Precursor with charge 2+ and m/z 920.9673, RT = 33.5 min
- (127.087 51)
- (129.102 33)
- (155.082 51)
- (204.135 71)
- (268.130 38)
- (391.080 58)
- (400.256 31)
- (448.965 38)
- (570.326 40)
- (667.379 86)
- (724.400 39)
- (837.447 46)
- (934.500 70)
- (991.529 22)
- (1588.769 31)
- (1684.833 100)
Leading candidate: VGPP(+15.99)GPSGNAGPP(+15.99)GPP(+15.99)GPVGK, doubtful, 35%; alternatively something else, leaning, 65%
Neutral mass: 1839.920 Da
Matched peaks: 127.087 [internal-GP-CO]; 129.102 [a2]; 155.082 [internal-GP]; 204.135 [y2]; 268.130 [internal-GPP(+15.99)]; 400.256 [y4]; 570.326 [y6]; 667.379 [y7]; 724.400 [y8]; 837.447 [y9]; 934.500 [y10]; 991.529 [y11]; 1684.833 [y19]

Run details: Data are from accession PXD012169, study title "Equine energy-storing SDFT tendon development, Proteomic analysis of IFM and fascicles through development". The sample originates from Equus caballus. Sample conditions: material: superficial digital flexor tendon fascicles. Protein cleavage by trypsin. Instrument of acquisition: Q Exactive.